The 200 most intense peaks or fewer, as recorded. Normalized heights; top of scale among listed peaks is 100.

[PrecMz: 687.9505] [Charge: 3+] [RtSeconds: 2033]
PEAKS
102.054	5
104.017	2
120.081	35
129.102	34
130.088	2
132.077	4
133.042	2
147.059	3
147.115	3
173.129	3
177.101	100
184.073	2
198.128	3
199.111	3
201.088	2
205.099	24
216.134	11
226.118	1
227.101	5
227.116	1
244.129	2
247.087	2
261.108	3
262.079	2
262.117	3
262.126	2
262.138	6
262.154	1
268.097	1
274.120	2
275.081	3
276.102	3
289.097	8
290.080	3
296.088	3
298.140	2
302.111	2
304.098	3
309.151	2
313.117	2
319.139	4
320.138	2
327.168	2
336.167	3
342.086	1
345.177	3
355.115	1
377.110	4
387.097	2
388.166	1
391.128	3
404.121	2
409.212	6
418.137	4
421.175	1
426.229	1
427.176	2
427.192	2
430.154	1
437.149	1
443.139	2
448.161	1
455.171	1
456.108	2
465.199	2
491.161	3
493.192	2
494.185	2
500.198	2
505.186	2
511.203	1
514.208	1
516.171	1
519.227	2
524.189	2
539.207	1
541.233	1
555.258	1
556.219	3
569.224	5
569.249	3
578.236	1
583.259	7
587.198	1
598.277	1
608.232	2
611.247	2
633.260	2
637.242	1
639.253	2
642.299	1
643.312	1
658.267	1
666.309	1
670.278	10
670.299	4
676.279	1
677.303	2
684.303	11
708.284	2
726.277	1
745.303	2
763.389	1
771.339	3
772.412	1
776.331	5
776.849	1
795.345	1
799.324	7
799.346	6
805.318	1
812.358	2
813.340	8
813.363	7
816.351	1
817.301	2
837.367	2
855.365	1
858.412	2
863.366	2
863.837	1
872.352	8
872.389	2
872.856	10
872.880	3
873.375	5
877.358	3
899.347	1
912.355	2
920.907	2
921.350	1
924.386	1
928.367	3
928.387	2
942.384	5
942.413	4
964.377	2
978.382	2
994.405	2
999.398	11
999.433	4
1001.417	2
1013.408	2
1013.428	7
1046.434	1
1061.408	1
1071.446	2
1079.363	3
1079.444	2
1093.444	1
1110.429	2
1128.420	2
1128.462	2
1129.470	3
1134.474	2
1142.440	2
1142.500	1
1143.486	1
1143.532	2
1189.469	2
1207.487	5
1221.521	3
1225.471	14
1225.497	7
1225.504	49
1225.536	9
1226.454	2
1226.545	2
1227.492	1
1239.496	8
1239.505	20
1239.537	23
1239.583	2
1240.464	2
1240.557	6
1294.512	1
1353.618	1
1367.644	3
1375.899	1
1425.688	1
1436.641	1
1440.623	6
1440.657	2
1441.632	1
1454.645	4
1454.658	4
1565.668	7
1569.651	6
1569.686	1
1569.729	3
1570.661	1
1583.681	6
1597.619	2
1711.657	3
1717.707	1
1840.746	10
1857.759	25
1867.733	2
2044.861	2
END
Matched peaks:
- 147.115: y1
- 262.138: y2
- 409.212: y3
- 569.249: y4
- 670.278: y5
- 799.324: y6
- 928.367: y7
- 999.398: y8
- 500.198: y8++
- 1128.462: y9
- 1225.504: y10
- 1353.618: y11
- 677.303: y11++
- 1440.623: y12
- 1569.651: y13
- 872.352: y14++
- 1857.759: y15
- 205.099: b2
- 319.139: b3
- 493.192: b4
- 837.367: b7
- 1134.474: b10
- 129.102: y1-H2O
- 130.088: y1-NH3
- 244.129: y2-H2O
- 1110.429: y9-H2O
- 556.219: y9-NH3++
- 1207.487: y10-H2O
- 776.331: y13-H2O++
- 863.366: y14-H2O++
- 863.837: y14-NH3++
- 1840.746: y15-NH3
- 994.405: y16-NH3++
- 302.111: b3-NH3
- 1046.434: b9-NH3
- 177.101: a2
- 201.088: internal-EA
- 216.134: internal-SK
- 227.101: internal-PE
- 262.117: internal-FN
- 289.097: internal-NC[Propionamide]
- 298.140: internal-PEA
- 327.168: internal-ESK-H2O
- 345.177: internal-ESK
- 391.128: internal-C[Propionamide]ES
- 418.137: internal-NC[Propionamide]E
- 102.054: imm E
- 120.081: imm F
- 133.042: imm C(cam)
- 872.856: y14++ isotope
- 1441.632: y12 isotope
- 1570.661: y13 isotope
Candidate peptides:
1) GFNC[Propionamide]ESKPEAEETC[Carbamidomethyl]FDK (0.90)
Chemical formula: C86H128N22O33S2
Theoretical neutral mass: 2060.8456 Da
Share of listed intensity explained: 52%
Bonds covered: 15 of 16

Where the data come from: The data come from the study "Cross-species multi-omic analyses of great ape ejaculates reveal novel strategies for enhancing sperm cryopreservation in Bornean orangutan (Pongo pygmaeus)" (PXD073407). Species in the dataset: Pan troglodytes and Pongo pygmaeus. Sample conditions: material: seminal plasma. Proteolytic enzyme: trypsin. The spectra were recorded on Orbitrap Fusion.